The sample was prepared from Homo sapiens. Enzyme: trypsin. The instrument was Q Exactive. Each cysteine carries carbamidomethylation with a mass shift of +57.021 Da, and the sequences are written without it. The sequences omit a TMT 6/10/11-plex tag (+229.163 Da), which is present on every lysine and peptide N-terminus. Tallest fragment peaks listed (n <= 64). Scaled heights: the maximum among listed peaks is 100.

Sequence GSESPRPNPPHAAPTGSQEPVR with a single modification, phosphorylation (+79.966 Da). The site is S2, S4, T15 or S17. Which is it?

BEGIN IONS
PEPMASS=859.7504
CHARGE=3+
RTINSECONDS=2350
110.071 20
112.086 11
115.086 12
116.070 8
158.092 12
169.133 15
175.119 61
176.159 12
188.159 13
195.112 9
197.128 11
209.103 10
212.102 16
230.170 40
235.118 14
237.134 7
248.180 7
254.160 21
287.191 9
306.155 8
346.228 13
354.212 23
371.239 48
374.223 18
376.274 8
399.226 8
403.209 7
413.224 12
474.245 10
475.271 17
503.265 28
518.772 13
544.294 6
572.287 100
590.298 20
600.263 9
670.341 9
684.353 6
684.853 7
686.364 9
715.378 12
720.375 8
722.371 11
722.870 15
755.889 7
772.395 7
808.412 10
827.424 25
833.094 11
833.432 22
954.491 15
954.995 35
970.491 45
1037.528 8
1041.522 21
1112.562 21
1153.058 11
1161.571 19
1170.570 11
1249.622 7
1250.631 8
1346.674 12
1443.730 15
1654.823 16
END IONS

When tested against b2 at 374.223 and b3 at 503.265, the placement at S4 holds and the placement at S2 does not. Agreement with y9 at 970.491, y10 at 1041.522 and y11 at 1112.562 is found for S4 but not for T15. The observation of y9 at 970.491, y10 at 1041.522 and y11 at 1112.562 is consistent with S4 and inconsistent with S17. Site = S4; peptide = GSES(ph)PRPNPPHAAPTGSQEPVR.

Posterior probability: 99%
Explained peaks:
ion	m/z
immonium H	110.071
immonium R-NH3	112.086
y1-NH3	158.092
int(PV-CO)	169.133
y1	175.119
int(PP)	195.112
int(PV)	197.128
int(HA)	209.103
int(PN)	212.102
whole tag	230.170
int(PH)	235.118
int(PR)	254.160
b1	287.191
int(PHA)	306.155
a2	346.228
y3-NH3	354.212
y3	371.239
b2	374.223
int(PPHA)	403.209
b6-H3PO4^2+	413.224
int(PPHAA)	474.245
a3	475.271
b3	503.265
b8-H3PO4^2+	518.772
b4-H3PO4	572.287
int(PTGSQE)	600.263
b11-H3PO4^2+	684.353
b11-H3PO4^2+ 13C	684.853
y6	715.378
y14^2+	722.371
y14^2+ 13C	722.870
y7	772.395
y18^2+	954.491
y9	970.491
y10	1041.522
y11	1112.562
y12	1249.622
y12 13C	1250.631
y13	1346.674
y14	1443.730
y16	1654.823